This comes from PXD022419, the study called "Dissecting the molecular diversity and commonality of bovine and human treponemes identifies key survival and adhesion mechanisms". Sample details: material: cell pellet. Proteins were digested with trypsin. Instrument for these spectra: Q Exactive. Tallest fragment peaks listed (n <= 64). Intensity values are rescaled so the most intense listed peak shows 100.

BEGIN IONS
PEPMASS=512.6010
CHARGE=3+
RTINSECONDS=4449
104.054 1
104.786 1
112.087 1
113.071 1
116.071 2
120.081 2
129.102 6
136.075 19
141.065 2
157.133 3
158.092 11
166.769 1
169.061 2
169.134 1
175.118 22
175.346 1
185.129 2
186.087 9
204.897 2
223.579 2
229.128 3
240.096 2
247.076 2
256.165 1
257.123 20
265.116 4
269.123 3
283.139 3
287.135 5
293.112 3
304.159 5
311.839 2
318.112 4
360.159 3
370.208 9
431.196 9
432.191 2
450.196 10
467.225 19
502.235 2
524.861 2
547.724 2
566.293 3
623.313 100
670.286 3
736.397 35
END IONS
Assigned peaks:
623.31 y5
736.40 y6
175.12 y1
257.12 b3
467.23 y3
136.08 immonium Y
158.09 a2
450.20 y3-NH3
186.09 b2
370.21 b4
431.20 ALMD internal
287.14 y2-NH3
304.16 y2
265.12 YE-CO internal
318.11 MDA internal
293.11 YE internal
566.29 y4
360.16 LMD internal
157.13 AL-CO internal
229.13 a3
670.29 b7-NH3
247.08 MD internal
240.10 b3-NH3
185.13 AL internal
169.06 b2-NH3
104.05 immonium M
256.17 AAL internal
112.09 immonium R-NH3
Peptide candidates:
* NAALMDALIGVYER, probability 99%
PTMs: none; Explained intensity: 89%; Cleavages seen: 9 of 13; Precursor neutral mass: 1534.781 Da; Stretches of unproven order: N1-A2, M5-L8